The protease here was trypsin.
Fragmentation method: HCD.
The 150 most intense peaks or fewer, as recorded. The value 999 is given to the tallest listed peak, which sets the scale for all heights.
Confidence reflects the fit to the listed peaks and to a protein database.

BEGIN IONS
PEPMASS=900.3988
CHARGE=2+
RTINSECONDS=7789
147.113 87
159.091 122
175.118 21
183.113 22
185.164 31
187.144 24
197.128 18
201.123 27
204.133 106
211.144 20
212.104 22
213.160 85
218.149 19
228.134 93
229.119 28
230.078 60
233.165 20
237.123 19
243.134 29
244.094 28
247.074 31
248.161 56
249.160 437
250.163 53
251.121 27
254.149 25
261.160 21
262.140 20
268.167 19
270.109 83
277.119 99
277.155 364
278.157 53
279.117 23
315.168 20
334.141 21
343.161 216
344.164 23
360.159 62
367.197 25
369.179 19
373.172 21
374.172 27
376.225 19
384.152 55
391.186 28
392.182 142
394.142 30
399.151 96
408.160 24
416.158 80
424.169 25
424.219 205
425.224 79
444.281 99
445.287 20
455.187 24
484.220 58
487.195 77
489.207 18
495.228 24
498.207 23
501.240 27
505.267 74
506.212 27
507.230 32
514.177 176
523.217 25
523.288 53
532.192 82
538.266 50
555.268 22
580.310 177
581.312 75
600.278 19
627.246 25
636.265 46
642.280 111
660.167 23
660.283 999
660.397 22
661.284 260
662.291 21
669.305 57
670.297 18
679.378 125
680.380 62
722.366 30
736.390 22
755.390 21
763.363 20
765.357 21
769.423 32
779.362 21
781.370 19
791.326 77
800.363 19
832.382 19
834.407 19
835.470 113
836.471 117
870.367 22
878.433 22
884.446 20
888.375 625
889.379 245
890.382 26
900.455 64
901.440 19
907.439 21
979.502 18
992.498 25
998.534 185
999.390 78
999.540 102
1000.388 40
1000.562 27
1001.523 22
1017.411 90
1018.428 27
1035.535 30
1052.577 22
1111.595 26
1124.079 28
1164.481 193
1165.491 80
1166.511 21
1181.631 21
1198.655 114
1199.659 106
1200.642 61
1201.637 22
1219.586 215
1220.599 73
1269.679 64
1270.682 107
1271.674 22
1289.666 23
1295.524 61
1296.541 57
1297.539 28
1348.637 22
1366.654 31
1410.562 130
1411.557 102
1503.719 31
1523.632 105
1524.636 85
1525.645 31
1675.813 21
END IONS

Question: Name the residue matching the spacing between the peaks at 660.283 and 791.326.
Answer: The gap is 131.043, which matches methionine (M), residue mass 131.040.

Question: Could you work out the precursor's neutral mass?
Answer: The expression (m/z − 1.00728) × 2 evaluates to 1798.783 Da.

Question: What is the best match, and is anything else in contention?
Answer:
- IYLDMFEPMPGDEDK 99%

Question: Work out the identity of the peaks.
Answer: 147.113 (y1), 201.123 (internal-LD-CO), 229.119 (internal-LD), 247.074 (internal-DM), 249.160 (a2), 250.163 (a2 M+1), 251.121 (internal-MF-CO), 262.140 (y2), 270.109 (internal-PGD), 277.119 (internal-FE), 277.155 (b2), 278.157 (b2 M+1), 279.117 (internal-MF), 360.159 (internal-LDM), 373.172 (y3-H2O), 374.172 (internal-FEP), 391.186 (y3), 392.182 (internal-YLD), 394.142 (internal-DMF), 399.151 (internal-PGDE), 408.160 (internal-MFE), 505.267 (b4), 506.212 (y4), 507.230 (internal-LDMF), 514.177 (internal-PGDED), 523.217 (internal-YLDM), 627.246 (internal-PMPGDE), 642.280 (y6-H2O), 660.283 (y6), 661.284 (y6 M+1), 662.291 (y6 M+2), 765.357 (b6-H2O), 791.326 (y7), 870.367 (y8-H2O), 888.375 (y8), 889.379 (y8 M+1), 890.382 (y8 M+2), 999.390 (y9-H2O), 1000.388 (y9-H2O M+1), 1017.411 (y9), 1164.481 (y10), 1165.491 (y10 M+1), 1295.524 (y11), 1410.562 (y12), 1411.557 (y12 M+1), 1523.632 (y13), 1524.636 (y13 M+1), 1525.645 (y13 M+2)
Apparently also in the isolation window: INDWASIYGVVGVGYGK, 2+, precursor 899.46. Ions: 204.133 (y2), 228.134 (b2), 343.161 (b3), 367.197 (y3), 424.219 (y4), 523.288 (y5), 580.310 (y6), 600.278 (b5), 679.378 (y7), 835.470 (y9), 998.534 (y10), 1269.679 (y13)